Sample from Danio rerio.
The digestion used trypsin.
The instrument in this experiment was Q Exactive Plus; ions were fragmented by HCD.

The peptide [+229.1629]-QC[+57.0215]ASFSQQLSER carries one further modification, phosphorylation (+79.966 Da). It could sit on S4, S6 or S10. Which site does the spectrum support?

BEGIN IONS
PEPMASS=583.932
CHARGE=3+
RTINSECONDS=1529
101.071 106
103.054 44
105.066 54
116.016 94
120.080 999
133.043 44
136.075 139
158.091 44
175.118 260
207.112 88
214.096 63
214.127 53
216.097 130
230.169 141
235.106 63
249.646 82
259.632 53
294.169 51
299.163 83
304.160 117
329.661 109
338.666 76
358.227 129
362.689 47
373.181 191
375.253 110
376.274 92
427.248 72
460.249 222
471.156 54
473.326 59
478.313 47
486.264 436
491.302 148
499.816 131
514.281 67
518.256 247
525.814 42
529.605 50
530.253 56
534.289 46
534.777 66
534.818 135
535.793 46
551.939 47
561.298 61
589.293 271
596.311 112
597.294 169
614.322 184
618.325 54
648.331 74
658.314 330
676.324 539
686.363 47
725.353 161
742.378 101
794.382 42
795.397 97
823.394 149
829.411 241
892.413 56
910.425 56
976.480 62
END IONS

Looking at y3+ at 471.156 and b6+ at 910.425, the match is with S10, not with S6. The ions b4+ at 676.324, b5+ at 823.394 and b6+ at 910.425 fit S10 and not S4. With the modification at S10, the peptide reads [+229.1629]-QC[+57.0215]ASFSQQLS[+79.9663]ER.

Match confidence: 0.99
Marked peaks: imm F (120.080), b4+ (676.324), y4-H3PO4+ (486.264), b4-H2O+ (658.314), b3+ (589.293), y1+ (175.118), b2+ (518.256), y7-H3PO4+ (829.411), y3-H3PO4+ (373.181), y5-H3PO4+ (614.322), b5+ (823.394), whole tag (230.169), internal SQ (216.097), b1+ (358.227), y2+ (304.160), imm Q (101.071), y6-H3PO4+ (742.378), a5+ (795.397), internal SF-CO (207.112), a4+ (648.331), internal SF (235.106), y8-H3PO4+ (976.480), a3+ (561.298), b6+ (910.425), b6-H2O+ (892.413), y3+ (471.156), y1-NH3+ (158.091), imm C(cam) (133.043)